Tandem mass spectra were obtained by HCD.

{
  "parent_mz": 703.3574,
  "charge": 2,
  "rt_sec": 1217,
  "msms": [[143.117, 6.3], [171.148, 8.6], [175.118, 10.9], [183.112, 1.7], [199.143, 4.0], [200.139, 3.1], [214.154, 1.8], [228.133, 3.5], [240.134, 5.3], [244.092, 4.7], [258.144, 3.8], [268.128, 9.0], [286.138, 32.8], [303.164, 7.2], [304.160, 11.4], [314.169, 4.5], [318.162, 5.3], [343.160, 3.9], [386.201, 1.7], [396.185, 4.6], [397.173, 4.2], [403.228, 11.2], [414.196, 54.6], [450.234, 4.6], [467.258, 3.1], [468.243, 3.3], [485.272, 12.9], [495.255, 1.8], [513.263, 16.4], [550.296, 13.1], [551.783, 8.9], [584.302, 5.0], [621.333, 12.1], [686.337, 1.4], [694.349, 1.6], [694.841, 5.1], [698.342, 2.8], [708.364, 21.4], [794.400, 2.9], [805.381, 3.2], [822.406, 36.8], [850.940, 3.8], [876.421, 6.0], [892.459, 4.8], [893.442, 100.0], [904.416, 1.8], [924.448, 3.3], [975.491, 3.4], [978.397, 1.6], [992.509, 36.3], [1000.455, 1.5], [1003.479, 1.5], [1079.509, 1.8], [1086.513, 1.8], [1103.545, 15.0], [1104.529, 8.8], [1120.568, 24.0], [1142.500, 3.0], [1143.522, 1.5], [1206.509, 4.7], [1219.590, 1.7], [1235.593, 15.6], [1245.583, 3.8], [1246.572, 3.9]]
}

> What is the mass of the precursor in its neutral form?
Applying (m/z − 1.00728) × 2 yields 1404.700 Da.

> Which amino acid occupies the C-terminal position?
The residue is arginine (R).

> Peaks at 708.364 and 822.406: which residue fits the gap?
A gap of 114.042 fits asparagine (N), residue mass 114.043.

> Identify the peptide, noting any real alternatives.
(ac)-KDQVANSAFVER
Posterior probability: 99%

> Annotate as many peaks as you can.
y8 893.442
b3 414.196
y7 822.406
y9 992.509
b2 286.138
y10 1120.568
y6 708.364
b4 513.263
y11 1235.593
y10-NH3 1103.545
y4 550.296
a4 485.272
y5 621.333
y2 304.160
y3 403.228
y1 175.118
b2-H2O 268.128
b10++ 551.783
a1 143.117
y8-NH3 876.421
precursor-NH3++ 694.841
b5 584.302
int DQ 244.092
b3-H2O 396.185
b3-NH3 397.173
int DQV 343.160
a2 258.144
int QV 228.133
y9-NH3 975.491
y7-NH3 805.381
int QV-CO 200.139
b6 698.342
b4-H2O 495.255
a3 386.201
precursor-H2O++ 694.349
b9 1003.479

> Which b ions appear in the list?
b2, b3, b4, b5, b6, b9 and b10.